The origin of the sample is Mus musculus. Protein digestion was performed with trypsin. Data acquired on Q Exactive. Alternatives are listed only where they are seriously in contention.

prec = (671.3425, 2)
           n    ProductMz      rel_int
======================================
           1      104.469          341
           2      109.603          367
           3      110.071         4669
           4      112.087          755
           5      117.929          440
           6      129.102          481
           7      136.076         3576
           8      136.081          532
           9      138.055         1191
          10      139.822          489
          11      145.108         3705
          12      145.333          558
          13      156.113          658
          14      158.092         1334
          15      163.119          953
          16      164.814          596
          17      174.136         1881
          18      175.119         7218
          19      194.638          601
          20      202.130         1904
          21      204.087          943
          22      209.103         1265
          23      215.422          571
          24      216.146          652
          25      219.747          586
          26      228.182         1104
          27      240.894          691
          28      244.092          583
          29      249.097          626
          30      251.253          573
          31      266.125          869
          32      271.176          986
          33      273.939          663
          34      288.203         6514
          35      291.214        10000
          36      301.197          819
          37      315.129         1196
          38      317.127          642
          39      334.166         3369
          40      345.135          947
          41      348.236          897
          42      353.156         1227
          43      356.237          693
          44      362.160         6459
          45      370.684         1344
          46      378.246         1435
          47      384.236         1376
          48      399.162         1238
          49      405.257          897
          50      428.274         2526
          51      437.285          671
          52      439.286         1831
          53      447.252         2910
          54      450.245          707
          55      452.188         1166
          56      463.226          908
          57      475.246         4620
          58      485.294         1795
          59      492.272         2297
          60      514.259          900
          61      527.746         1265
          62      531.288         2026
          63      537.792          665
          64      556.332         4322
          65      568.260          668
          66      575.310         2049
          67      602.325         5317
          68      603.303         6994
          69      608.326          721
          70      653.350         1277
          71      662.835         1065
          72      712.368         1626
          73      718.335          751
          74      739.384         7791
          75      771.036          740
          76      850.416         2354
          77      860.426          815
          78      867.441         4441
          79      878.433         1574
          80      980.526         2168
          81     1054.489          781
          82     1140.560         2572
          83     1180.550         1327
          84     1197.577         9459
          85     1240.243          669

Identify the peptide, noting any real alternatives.
1. (+144.10)-GC(+57.02)LQHANELR | confident, 99%

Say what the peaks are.
739.384 is y6, 175.119 is y1, 603.303 is b4, 288.203 is y2, 362.160 is b2, 602.325 is y5, 110.071 is imm. H, 475.246 is b3, 867.441 is y7, 145.108 is cleaved tag, 334.166 is a2, 447.252 is a3, 1140.560 is y9, 850.416 is y7-NH3, 980.526 is y8, 575.310 is a4, 531.288 is y4, 202.130 is b1, 174.136 is a1, 370.684 is b5(2+), 158.092 is y1-NH3, 209.103 is int. HA, 527.746 is b8(2+), 315.129 is int. ANE, 452.188 is int. HANE, 662.835 is precursor-NH3(2+), 271.176 is y2-NH3, 463.226 is b7(2+), 514.259 is y4-NH3, 266.125 is int. QH, 1054.489 is b8, 112.087 is imm. R-NH3, 450.245 is int. LQHA, 244.092 is int. NE

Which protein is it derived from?
Cilia- and flagella-associated protein 45 (Cfap45, Q9D9U9), residues 470 to 479.

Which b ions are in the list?
b1, b2, b3, b4, b5, b7 and b8.

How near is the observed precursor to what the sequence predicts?
Calc. m/z 671.3443, error -2.7 ppm.

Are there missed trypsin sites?
Zero.